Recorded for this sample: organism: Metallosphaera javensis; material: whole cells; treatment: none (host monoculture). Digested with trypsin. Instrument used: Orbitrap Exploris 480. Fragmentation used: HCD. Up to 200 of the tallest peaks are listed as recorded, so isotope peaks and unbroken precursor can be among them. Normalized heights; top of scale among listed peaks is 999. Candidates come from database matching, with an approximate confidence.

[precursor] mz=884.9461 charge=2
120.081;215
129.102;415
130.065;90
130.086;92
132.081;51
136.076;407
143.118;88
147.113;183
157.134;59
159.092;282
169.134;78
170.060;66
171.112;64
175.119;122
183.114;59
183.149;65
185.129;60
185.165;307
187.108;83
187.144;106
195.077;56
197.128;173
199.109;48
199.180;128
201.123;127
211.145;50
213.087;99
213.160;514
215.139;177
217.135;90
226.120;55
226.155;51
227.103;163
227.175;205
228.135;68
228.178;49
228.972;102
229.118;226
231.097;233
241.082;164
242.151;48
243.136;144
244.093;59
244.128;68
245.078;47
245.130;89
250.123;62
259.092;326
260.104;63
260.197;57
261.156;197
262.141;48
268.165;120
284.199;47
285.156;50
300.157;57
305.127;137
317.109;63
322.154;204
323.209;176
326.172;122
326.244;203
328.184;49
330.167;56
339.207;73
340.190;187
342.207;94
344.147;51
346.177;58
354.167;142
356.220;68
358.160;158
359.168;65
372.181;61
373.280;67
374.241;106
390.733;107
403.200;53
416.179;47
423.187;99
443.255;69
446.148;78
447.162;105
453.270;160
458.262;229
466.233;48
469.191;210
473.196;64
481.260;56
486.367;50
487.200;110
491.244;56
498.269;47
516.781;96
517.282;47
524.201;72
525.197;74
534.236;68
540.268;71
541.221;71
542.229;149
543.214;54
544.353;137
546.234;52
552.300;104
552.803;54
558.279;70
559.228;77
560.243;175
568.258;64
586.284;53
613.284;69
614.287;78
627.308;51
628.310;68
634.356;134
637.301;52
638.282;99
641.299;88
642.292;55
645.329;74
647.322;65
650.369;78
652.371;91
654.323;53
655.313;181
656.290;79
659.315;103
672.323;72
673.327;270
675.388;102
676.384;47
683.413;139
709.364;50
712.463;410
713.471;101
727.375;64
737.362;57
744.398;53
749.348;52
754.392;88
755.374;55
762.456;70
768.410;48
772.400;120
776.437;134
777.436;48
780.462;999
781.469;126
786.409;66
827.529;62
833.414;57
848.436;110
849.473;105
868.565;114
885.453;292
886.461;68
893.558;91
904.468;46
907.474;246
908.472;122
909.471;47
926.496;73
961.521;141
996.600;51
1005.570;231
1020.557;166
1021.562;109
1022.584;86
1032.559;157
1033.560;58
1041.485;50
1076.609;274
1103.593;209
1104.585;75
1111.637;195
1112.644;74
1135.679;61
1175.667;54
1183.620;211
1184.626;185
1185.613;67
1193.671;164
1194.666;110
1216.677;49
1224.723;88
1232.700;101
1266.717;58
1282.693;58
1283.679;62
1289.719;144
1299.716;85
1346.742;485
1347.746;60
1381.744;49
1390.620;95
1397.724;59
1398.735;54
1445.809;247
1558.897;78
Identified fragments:
- y1, 147.113
- y2, 261.156
- y3, 374.241
- y5, 544.353
- y6, 675.388
- y7, 776.437
- y8, 907.474
- y11, 1282.693
- y12, 1397.724
- b2, 259.092
- b3, 372.181
- b4, 487.200
- y1-H2O, 129.102
- y1-NH3, 130.086
- y2-NH3, 244.128
- b2-H2O, 241.082
- b3-H2O, 354.167
- b4-H2O, 469.191
- a2, 231.097
- imm. Y, 136.076
- y7 isotope, 777.436
- y8 isotope, 908.472
- y8 2nd isotope, 909.471
- y12 isotope, 1398.735
Sequence: EELDIYVMTMGLINK (0.99)
Elemental formula: C78H129N17O25S2
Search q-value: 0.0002